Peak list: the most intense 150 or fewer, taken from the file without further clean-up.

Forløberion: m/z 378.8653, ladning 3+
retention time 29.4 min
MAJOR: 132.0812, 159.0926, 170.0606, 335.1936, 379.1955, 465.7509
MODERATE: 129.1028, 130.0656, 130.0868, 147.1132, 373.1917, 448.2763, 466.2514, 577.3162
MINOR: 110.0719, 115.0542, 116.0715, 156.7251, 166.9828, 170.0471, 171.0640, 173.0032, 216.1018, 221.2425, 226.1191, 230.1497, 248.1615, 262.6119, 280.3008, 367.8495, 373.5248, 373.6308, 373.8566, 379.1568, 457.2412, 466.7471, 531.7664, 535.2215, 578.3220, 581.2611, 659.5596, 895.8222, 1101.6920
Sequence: WENKELSTK, confident
Modified residues: none; Theoretical neutral mass: 1133.5717 Da; Error: +2.1 ppm; Cleavages seen: 5 of 8; From protein: Zinc finger protein 181 (ZNF181, Q2M3W8); Residues: 82-90; Species: Homo sapiens
Peaks accounted for: y2-NH3++ at 116.0715, y1-H2O at 129.1028, y1-NH3 at 130.0868, y1 at 147.1132, imm(W) at 159.0926, y2-H2O at 230.1497, y2 at 248.1615, y3 at 335.1936, prec-NH3+++ at 373.1917, prec-NH3+++ 13C at 373.5248, prec-NH3+++ 13C2 at 373.8566, y4 at 448.2763, y8-H2O++ at 465.7509, y8-H2O++ 13C at 466.2514, y5 at 577.3162, y5 13C at 578.3220

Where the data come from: Taxon: Homo sapiens. Protease for the digest: trypsin. Ions fragmented via HCD.